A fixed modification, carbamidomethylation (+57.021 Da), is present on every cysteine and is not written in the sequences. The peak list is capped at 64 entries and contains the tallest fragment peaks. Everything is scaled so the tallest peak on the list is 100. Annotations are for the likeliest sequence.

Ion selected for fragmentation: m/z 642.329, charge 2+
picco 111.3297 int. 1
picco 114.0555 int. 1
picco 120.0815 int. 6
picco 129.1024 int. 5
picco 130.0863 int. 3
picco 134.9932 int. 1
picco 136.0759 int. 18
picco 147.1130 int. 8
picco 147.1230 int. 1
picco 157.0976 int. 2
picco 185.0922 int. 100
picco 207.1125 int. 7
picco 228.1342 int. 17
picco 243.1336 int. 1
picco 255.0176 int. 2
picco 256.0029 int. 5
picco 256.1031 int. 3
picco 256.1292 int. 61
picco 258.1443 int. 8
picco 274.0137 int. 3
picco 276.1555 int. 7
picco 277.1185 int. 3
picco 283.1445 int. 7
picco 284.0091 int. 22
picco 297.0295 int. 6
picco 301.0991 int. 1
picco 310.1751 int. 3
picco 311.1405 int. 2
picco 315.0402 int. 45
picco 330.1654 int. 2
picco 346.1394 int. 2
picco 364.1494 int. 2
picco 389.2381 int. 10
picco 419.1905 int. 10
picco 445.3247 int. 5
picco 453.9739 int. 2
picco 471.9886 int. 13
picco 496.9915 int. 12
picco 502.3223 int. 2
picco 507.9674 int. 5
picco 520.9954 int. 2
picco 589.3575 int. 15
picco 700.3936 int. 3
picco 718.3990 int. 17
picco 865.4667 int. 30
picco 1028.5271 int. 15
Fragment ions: y_1 +K (147.1130), y_2 +E (276.1555), y_3 +L (389.2381), y_4 +L (502.3223), y_5 +S (589.3575), y_6 +E (718.3990), y_7 +F (865.4667), y_8 +Y (1028.5271), b_1 +[Acetyl]-A (114.0555), b_2 +A (185.0922), b_3 +A (256.1292), b_4 +Y (419.1905), y_1-18 (129.1024), y_1-17 (130.0863), y_2-18 (258.1443), y_6-18 (700.3936), a_2 (157.0976), a_3 (228.1342), internal LE (243.1336), internal FE (277.1185), internal YF-28 (283.1445), internal YF (311.1405), internal ESL (330.1654), internal FES-18 (346.1394), internal FES (364.1494), immonium F (120.0815), immonium Y (136.0759)
Putative peptide: [Acetyl]-AAAYFESLLEK
Confidence: very high
Protein: Sperm surface protein Sp17 (SPA17, Q15506); Position in protein: 39-49; Measured neutral mass: 1282.643 Da; Residues whose order the peaks leave open: none

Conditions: Taxon: Homo sapiens. Tandem mass spectra were obtained by HCD.